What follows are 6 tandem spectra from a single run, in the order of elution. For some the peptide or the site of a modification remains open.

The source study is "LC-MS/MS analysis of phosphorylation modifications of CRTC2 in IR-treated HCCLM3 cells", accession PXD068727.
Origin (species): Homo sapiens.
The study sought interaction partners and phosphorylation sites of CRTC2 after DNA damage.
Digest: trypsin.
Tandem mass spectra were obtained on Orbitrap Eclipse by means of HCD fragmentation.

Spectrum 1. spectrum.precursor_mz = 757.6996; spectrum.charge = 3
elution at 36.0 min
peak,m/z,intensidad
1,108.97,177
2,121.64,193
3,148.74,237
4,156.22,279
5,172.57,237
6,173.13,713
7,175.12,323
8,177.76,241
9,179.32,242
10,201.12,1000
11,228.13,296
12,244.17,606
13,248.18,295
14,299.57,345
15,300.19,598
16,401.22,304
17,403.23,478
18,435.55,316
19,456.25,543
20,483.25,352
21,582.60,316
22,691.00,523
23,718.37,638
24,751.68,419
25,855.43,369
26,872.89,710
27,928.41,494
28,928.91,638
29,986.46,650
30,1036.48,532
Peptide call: SLVVQHNEHEDQHSLDLDR
How sure: 0.90
Alternative assignments: none close
Modifications: none | Elemental formula: C94H147N31O35 | Explained intensity: 48% | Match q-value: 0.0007 | Source protein: Rho guanine nucleotide exchange factor 28 (ARHGEF28, Q8N1W1)
Annotated peaks: 173.13 is a2; 175.12 is y1; 201.12 is b2; 228.13 is int VQ; 300.19 is b3; 403.23 is y3; 718.37 is y6; 855.43 is y7; 872.89 is y14(2+); 928.41 is y15-NH3(2+); 928.91 is y15-NH3(2+) M+1

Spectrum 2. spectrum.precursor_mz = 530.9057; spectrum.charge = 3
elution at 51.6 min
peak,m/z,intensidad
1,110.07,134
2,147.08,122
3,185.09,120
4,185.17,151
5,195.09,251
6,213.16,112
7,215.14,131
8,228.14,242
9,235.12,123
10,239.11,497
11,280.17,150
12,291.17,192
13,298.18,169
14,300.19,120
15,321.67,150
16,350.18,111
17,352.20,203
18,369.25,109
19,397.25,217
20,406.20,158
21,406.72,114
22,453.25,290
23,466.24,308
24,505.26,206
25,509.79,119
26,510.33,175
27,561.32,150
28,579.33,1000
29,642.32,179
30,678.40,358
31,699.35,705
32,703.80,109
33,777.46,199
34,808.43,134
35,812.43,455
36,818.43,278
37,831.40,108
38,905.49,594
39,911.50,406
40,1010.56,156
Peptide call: ALDYC[Carbamidomethyl]HSMGIMHR
How sure: 0.45
Alternative assignments: none close
Annotated peaks: 110.07 is imm(H); 703.80 is y11(2+); 831.40 is y7

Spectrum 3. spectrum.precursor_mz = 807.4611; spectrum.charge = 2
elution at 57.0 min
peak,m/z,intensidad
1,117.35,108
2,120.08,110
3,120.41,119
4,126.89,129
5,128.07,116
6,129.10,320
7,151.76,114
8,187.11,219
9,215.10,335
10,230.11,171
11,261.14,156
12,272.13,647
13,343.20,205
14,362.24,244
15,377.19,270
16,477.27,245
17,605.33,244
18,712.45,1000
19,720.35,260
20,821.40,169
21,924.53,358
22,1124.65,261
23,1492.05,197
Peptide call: APAHLSLPDPQALKR
How sure: 0.90
Alternative assignments: none close
Modifications: none | Elemental formula: C72H120N22O20 | Explained intensity: 32% | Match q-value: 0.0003 | Source protein: Progranulin (GRN, P28799)
Annotated peaks: 377.19 is b4; 712.45 is y6; 924.53 is y8; 1124.65 is y10

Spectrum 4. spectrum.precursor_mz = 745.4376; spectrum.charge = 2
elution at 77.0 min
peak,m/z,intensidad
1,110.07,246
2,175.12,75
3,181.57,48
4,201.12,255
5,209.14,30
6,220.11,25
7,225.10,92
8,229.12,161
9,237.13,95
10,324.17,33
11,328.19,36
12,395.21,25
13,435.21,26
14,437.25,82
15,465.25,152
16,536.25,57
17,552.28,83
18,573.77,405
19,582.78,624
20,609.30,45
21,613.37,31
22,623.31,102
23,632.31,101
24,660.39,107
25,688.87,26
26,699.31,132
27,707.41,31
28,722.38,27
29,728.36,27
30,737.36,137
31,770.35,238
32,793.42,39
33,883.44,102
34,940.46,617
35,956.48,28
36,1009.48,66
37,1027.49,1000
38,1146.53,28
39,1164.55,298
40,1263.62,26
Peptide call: none found
Part of the spectrum fits: DIVHSGLAYTMER, 2+, precursor 746.37. Ions: 175.12 is y1; 229.12 is b2; 328.19 is b3; 465.25 is b4; 536.25 is y4; 552.28 is b5; 609.30 is b6; 699.31 is y5; 722.38 is b7; 770.35 is y6; 793.42 is b8; 883.44 is y7; 940.46 is y8; 956.48 is b9; 1027.49 is y9; 1164.55 is y10; 1263.62 is y11

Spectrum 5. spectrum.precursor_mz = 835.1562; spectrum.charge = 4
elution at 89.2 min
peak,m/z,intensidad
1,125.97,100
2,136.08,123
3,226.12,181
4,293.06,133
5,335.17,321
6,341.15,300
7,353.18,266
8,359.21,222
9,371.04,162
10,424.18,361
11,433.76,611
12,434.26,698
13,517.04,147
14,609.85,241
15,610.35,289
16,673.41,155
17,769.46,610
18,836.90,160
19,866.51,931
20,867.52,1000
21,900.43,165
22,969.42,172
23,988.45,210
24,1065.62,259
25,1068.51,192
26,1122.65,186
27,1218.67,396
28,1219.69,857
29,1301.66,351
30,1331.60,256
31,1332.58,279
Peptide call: TSSDSALHTSVMNPSPQDTYPGPTPPSILPSR
How sure: 0.60
Alternative assignments: none close
Annotated peaks: 136.08 is imm(Y); 341.15 is int PQD; 353.18 is int PGPT; 359.21 is y3; 433.76 is y8(2+); 609.85 is y12(2+); 610.35 is y12(2+) M+1; 769.46 is y7; 866.51 is y8; 867.52 is y8 M+1; 969.42 is b10-H2O; 1068.51 is b11-H2O; 1218.67 is y12; 1331.60 is b13

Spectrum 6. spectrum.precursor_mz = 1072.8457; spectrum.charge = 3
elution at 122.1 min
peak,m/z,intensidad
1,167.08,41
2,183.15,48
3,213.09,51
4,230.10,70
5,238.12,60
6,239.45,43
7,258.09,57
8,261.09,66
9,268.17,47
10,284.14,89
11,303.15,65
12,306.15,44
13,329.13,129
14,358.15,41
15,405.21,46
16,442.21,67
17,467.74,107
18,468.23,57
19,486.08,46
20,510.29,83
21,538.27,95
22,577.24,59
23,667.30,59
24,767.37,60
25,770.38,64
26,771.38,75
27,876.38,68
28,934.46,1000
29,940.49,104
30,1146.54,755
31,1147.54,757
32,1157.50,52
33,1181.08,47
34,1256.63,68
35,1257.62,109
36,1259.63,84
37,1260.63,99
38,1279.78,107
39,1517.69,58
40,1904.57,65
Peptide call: MEPLGLEGLNM[Oxidation]LSDPC[Carbamidomethyl]ALLPDPAVEESFR
How sure: 0.90
Alternative assignments: none close
Modifications: oxidation on M11 and carbamidomethylation on C16 | Elemental formula: C139H222N34O47S3 | Explained intensity: 74% | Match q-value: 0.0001 | Source protein: CREB-regulated transcription coactivator 2 (CRTC2, Q53ET0)
Annotated peaks: 213.09 is int DP; 230.10 is int PC[Carbamidomethyl]-CO; 258.09 is int PC[Carbamidomethyl]; 261.09 is b2; 268.17 is int PLG; 329.13 is int PC[Carbamidomethyl]A; 358.15 is b3; 442.21 is int PC[Carbamidomethyl]AL; 467.74 is y8(2+); 510.29 is int PLGLE; 538.27 is y4; 667.30 is y5; 770.38 is b7; 934.46 is y8; 940.49 is b9; 1146.54 is y10; 1147.54 is y10 M+1; 1259.63 is y11; 1260.63 is y11 M+1